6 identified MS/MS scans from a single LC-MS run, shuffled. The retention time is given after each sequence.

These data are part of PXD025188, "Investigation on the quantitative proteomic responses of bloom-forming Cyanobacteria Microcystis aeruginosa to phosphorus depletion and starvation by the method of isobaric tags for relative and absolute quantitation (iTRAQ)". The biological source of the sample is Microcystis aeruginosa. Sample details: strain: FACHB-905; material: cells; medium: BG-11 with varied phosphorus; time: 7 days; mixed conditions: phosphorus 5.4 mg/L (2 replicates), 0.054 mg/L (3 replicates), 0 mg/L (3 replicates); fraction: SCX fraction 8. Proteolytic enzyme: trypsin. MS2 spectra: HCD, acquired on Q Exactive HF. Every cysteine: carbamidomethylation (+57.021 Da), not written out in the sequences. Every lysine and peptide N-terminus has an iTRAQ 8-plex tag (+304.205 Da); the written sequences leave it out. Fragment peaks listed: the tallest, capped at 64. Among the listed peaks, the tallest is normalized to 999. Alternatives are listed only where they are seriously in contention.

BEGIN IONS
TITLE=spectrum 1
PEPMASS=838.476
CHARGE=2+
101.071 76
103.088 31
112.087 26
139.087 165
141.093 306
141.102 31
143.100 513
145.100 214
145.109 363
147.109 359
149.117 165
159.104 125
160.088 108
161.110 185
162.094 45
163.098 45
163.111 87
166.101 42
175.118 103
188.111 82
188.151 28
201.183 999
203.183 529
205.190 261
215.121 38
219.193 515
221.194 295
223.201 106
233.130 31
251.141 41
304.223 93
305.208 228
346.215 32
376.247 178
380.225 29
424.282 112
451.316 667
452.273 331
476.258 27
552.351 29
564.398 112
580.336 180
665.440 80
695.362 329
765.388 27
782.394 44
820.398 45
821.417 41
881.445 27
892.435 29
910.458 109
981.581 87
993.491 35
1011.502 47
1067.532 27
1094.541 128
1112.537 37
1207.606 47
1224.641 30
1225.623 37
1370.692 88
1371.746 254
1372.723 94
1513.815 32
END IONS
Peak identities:
451.316 y1
452.273 b1
695.362 b3
305.208 intact tag
580.336 b2
1094.541 b7-H2O
564.398 y2
424.282 a1
910.458 b5
981.581 y6
665.440 y3
101.071 imm. Q
1207.606 b8-H2O
1011.502 b6
782.394 b4
1112.537 b7
1225.623 b8
993.491 b6-H2O
892.435 b5-H2O
552.351 a2
Proposed peptides:
- FQDSQTTIK: 99%
tR = 21.2 min

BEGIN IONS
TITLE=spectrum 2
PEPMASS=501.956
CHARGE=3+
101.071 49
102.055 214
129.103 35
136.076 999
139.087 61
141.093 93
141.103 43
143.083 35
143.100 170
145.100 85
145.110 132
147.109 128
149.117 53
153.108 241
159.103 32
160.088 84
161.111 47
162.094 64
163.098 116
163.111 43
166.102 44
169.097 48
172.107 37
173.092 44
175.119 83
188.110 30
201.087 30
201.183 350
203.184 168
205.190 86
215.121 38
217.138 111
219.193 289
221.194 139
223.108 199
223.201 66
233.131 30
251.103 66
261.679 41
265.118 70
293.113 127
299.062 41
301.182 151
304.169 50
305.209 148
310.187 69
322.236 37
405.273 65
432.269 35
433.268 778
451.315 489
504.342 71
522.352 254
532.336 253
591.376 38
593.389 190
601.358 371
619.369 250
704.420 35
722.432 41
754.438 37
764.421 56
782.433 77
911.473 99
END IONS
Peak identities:
136.076 imm. Y
433.268 b1
451.315 y1
601.358 b3-H2O
522.352 y2
532.336 b2
619.369 b3
102.055 imm. E
223.108 internal-SY-CO
593.389 y3
305.209 intact tag
293.113 internal-YE
911.473 b5
782.433 b4
504.342 a2
265.118 internal-YE-CO
251.103 internal-SY
405.273 a1
764.421 b4-H2O
101.071 imm. Q
173.092 internal-EA-CO
722.432 y4
261.679 y2^2+
591.376 a3
754.438 a4
704.420 y4-H2O
143.083 internal-AA
201.087 internal-EA
Proposed peptides:
- QVSYEAAK: 99%
tR = 17.0 min

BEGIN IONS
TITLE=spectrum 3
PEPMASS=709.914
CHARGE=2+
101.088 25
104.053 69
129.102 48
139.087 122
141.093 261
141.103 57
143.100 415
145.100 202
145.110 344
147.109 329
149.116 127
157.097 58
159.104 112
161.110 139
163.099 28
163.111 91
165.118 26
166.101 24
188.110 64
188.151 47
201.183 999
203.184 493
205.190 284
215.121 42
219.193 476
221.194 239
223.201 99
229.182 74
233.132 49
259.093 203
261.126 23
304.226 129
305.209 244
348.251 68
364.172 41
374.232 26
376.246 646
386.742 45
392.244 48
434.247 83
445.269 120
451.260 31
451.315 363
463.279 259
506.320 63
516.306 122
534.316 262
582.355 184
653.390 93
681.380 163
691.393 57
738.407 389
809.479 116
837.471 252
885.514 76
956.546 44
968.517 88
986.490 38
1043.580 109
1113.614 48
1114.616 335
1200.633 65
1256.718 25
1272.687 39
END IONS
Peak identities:
376.246 b1
738.407 b5
451.315 y1
534.316 b3
463.279 b2
837.471 b6
305.209 intact tag
582.355 y2
681.380 b4
516.306 b3-H2O
445.269 b2-H2O
809.479 a6
1043.580 y7
653.390 a4
968.517 b7
885.514 y5
104.053 imm. M
348.251 a1
506.320 a3
956.546 y6
Proposed peptides:
- ASAFGVMK: 99%
tR = 27.3 min

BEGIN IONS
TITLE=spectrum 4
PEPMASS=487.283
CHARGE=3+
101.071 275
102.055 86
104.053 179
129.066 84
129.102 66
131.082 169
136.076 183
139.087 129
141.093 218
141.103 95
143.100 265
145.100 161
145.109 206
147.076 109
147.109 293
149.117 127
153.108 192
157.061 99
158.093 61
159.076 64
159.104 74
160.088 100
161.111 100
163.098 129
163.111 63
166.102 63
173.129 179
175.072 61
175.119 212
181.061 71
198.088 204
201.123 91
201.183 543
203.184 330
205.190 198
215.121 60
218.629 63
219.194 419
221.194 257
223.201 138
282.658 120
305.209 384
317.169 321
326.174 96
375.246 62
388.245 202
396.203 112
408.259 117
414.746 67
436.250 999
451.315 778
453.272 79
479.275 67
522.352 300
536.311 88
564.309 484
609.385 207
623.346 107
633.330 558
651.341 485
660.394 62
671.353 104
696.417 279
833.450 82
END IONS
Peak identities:
436.250 b1
451.315 y1
633.330 b3-H2O
651.341 b3
564.309 b2
305.209 intact tag
522.352 y2
696.417 y4
101.071 imm. Q
609.385 y3
104.053 imm. M
408.259 a1
623.346 a3
536.311 a2
833.450 b5-H2O
Proposed peptides:
- MQSLSSAK: 99%
tR = 20.7 min

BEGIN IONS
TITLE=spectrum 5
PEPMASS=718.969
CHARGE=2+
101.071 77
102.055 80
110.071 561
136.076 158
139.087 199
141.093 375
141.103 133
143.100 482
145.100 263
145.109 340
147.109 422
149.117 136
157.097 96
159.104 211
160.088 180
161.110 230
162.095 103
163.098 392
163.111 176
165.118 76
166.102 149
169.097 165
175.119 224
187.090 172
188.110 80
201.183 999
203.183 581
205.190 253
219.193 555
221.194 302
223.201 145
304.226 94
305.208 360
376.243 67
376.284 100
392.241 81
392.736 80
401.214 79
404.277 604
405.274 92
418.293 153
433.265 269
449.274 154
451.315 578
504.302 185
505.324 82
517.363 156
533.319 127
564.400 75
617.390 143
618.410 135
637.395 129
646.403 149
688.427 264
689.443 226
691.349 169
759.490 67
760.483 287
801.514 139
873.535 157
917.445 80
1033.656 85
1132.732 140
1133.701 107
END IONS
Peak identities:
404.277 b1
451.315 y1
873.535 b5
517.363 b2
646.403 b3
618.410 a3
376.284 a1
1033.656 y6
102.055 imm. E
564.400 y2
759.490 b4
Proposed peptides:
- VIELNIK: 99%
tR = 32.6 min

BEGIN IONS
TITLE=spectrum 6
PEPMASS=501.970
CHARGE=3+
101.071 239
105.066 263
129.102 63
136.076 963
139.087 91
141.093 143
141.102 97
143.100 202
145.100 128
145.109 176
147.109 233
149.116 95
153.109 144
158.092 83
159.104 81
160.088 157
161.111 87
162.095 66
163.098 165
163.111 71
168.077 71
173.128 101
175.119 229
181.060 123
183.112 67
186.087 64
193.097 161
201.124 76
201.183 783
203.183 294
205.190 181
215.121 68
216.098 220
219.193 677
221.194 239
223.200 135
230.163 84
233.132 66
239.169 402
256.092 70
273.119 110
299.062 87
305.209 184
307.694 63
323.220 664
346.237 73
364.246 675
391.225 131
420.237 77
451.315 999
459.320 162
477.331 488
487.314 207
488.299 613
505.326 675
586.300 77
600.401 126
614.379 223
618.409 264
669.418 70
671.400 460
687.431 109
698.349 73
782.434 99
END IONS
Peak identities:
451.315 y1
136.076 imm. Y
364.246 a1
505.326 b2
477.331 a2
671.400 y3
618.409 b3
101.071 imm. Q
614.379 y2
487.314 b2-H2O
305.209 intact tag
600.401 b3-H2O
273.119 internal-SQG
687.431 b4-H2O
782.434 y4-NH3
307.694 y2^2+
Proposed peptides:
- SLLSQGYK: 95%
tR = 17.5 min